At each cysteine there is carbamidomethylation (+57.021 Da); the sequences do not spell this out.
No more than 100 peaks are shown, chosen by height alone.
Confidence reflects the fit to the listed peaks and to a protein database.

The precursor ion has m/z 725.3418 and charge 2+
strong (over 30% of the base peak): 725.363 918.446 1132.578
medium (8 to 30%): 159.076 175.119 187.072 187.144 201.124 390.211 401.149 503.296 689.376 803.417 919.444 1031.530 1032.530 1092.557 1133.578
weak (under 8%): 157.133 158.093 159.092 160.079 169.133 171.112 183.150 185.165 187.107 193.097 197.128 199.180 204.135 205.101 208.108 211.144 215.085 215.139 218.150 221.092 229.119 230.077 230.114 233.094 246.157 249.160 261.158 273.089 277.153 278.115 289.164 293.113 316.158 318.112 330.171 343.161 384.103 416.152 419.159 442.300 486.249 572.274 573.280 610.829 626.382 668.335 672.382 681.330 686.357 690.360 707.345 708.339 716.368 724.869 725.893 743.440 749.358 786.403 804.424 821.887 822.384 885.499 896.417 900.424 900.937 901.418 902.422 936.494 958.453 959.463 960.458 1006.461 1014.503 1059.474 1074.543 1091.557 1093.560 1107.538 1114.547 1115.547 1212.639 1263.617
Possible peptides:
* DAMTLDNWITNR (prob. 99%)
Mods: none; Formula: C61H96N18O21S; Mass error: -1.9 ppm; Matched intensity: 55%; Cleavages seen: 10 of 11
Explained peaks:
  158.093 y1-NH3
  159.076 a2
  159.092 imm W
  160.079 a2 isotope
  175.119 y1
  187.072 b2
  187.144 TL-CO internal
  197.128 TL-H2O internal
  201.124 LD-CO internal
  205.101 MT-CO internal
  215.085 MT-H2O internal
  215.139 TL internal
  229.119 LD internal
  230.077 DN internal
  233.094 MT internal
  289.164 y2
  318.112 b3
  343.161 LDN internal
  390.211 y3
  401.149 b4-H2O
  419.159 b4
  503.296 y4
  689.376 y5
  803.417 y6
  804.424 y6 isotope
  901.418 y7-NH3
  902.422 y7-NH3 isotope
  918.446 y7
  919.444 y7 isotope
  1014.503 y8-NH3
  1031.530 y8
  1032.530 y8 isotope
  1115.547 y9-NH3
  1132.578 y9
  1133.578 y9 isotope
  1263.617 y10

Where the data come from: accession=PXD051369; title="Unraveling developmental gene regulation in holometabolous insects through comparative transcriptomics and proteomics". The sample material stems from Bombyx mori. The sample was digested using trypsin. MS instrument: Orbitrap Exploris 480 | fragmentation: HCD.